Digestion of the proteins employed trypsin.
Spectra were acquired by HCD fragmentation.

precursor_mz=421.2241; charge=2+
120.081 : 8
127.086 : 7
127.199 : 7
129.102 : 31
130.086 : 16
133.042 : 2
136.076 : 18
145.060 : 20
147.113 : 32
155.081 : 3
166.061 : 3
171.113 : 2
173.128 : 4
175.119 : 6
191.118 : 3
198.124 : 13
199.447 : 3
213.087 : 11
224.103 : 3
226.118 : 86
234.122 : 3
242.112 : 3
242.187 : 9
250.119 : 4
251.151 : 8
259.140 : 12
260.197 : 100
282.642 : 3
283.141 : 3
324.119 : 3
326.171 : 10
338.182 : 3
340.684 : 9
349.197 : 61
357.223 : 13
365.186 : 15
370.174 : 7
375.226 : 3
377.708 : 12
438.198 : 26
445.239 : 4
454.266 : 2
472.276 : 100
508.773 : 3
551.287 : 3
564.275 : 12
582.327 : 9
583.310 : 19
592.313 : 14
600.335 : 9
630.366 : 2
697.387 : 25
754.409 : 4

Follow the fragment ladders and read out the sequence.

Precursor m/z 421.2241 at 2+ works out to 840.434 Da neutral mass.

Start at 19.018 (water plus a proton) and follow the y series from the C-terminus:
y1 147.113: +128.095 = K
y2 260.197: +113.084 = L/I
y3 375.226: +115.029 = D
y4 472.276: +97.050 = P
y5 600.335: +128.059 = Q
y6 697.387: +97.052 = P
y7 754.409: +57.022 = G
MH+ - last y ion: 87.03 = S

b ions, from the N-terminus, starting at a proton (1.007):
b2 145.060: +144.053 = possibly G + S
b3 242.112: +97.052 = P
b4 370.174: +128.062 = Q

matched_peptide = SGPQPDLK; calculated_mass = 840.434 Da. Caveat: nothing in these steps tells L from I.

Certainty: very strong
Marked peaks: 147.113 [y1], 260.197 [y2], 375.226 [y3], 472.276 [y4], 600.335 [y5], 697.387 [y6], 349.197 [y6^2+], 754.409 [y7], 377.708 [y7^2+], 145.060 [b2], 242.112 [b3], 370.174 [b4], 129.102 [y1-H2O], 130.086 [y1-NH3], 242.187 [y2-H2O], 454.266 [y4-H2O], 582.327 [y5-H2O], 583.310 [y5-NH3], 340.684 [y6-NH3^2+], 224.103 [b3-H2O], 127.086 [int(GP-CO)], 155.081 [int(GP)], 198.124 [int(PQ-CO)], 213.087 [int(PD)], 226.118 [int(PQ)], 283.141 [int(GPQ)], 326.171 [int(PDL)], 438.198 [int(PQPD)]